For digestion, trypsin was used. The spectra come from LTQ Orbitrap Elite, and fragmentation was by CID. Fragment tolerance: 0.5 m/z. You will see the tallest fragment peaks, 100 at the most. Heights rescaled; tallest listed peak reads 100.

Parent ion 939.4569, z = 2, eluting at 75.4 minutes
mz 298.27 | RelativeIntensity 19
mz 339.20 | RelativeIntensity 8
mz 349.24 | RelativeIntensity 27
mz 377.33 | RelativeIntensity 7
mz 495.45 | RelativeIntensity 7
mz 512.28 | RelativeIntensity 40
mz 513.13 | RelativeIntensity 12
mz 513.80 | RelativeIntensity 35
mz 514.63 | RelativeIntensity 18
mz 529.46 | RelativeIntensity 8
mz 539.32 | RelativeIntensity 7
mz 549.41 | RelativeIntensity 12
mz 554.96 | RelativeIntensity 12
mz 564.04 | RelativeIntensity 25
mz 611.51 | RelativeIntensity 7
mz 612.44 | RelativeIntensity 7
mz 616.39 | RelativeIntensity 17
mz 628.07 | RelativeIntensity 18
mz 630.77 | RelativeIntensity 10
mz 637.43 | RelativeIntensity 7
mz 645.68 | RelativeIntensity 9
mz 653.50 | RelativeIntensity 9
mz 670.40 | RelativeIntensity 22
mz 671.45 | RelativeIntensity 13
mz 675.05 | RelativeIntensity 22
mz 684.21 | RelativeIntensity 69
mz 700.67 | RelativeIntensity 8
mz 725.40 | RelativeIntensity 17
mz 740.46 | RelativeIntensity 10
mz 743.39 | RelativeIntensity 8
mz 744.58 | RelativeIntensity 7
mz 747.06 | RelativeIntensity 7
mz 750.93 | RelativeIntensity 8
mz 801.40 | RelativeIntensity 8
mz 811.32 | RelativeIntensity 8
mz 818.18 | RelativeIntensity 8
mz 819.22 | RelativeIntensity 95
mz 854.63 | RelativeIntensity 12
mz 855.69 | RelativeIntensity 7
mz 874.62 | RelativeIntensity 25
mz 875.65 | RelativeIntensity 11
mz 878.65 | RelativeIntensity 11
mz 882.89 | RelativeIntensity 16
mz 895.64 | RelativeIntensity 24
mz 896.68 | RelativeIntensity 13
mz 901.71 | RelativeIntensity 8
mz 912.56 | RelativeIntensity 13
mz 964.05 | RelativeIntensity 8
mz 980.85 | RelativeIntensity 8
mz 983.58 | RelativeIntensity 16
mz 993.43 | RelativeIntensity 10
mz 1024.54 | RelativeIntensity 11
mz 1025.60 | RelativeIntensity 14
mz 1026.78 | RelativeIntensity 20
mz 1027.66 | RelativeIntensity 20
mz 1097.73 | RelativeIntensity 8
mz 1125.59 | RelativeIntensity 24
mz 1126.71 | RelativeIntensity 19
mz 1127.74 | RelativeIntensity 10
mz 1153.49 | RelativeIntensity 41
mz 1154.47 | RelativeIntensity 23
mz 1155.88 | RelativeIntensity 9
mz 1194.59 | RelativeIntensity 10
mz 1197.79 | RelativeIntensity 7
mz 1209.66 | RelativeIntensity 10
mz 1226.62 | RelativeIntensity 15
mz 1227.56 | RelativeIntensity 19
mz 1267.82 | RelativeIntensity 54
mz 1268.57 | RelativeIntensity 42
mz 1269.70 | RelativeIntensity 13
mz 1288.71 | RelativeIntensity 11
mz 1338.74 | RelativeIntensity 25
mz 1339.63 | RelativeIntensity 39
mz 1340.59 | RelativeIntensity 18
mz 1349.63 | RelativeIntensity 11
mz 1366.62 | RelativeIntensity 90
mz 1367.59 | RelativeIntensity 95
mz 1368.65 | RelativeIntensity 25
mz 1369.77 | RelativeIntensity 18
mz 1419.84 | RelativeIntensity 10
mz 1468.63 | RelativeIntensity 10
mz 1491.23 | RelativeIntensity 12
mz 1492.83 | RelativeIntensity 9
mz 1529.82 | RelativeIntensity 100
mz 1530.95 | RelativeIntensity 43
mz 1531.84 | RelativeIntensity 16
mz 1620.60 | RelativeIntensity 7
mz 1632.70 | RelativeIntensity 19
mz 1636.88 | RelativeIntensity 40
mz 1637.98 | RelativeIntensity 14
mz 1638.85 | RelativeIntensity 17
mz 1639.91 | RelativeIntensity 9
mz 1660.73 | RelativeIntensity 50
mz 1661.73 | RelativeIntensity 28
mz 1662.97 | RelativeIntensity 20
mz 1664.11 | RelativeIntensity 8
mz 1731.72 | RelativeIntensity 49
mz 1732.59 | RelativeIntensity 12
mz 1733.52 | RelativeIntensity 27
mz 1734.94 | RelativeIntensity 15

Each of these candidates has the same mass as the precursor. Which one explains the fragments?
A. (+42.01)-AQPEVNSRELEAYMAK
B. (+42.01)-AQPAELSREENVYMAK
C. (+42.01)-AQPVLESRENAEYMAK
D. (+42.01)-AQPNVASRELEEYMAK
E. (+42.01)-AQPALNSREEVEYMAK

It's B: (+42.01)-AQPAELSREENVYMAK.

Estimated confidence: 99%
Annotation: 349.24 [y3], 512.28 [y4], 611.51 [y5], 725.40 [y6], 854.63 [y7], 983.58 [y8], 1226.62 [y10], 1339.63 [y11], 670.40 [y11++], 1468.63 [y12], 1636.88 [y14], 819.22 [y14++], 339.20 [b3], 539.32 [b5], 895.64 [b8], 1024.54 [b9], 1153.49 [b10], 1267.82 [b11], 1366.62 [b12], 684.21 [b12++], 1529.82 [b13], 1660.73 [b14], 1731.72 [b15], 1209.66 [y10-NH3], 1349.63 [b12-NH3], 513.13 [y4 isotope], 855.69 [y7 isotope], 896.68 [b8 isotope], 1154.47 [b10 isotope], 1340.59 [y11 isotope], 1367.59 [b12 isotope], 1530.95 [b13 isotope], 1637.98 [y14 isotope], 1661.73 [b14 isotope], 1732.59 [b15 isotope]